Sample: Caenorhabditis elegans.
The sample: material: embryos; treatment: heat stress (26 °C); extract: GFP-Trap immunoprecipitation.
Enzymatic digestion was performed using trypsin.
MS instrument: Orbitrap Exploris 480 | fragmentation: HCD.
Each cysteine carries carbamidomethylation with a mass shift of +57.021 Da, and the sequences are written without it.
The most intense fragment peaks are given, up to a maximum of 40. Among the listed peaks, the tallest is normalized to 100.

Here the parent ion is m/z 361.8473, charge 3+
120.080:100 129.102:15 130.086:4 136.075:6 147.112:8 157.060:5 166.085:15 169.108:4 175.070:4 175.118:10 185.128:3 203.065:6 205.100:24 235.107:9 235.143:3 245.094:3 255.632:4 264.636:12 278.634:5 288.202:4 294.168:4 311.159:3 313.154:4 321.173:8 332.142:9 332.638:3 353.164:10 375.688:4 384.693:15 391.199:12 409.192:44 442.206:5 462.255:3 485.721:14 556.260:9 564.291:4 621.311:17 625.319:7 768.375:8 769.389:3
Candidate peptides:
* ISDFGTCKR | very strong, 99%
Elemental formula: C45H74N14O15S; Precursor error: +2.0 ppm; Share of listed intensity explained: 44%; Bonds covered: 6 of 8; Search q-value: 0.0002; Taxon: Caenorhabditis elegans; Observed mass: 1082.520 Da; Order taken from the database: T6-K8
Fragment annotation: 120.080 is imm F, 175.070 is SD-CO internal, 175.118 is y1, 203.065 is SD internal, 311.159 is y5++, 375.688 is y6-H2O++, 384.693 is y6++, 442.206 is y7++, 485.721 is y8++, 564.291 is y4, 621.311 is y5, 768.375 is y6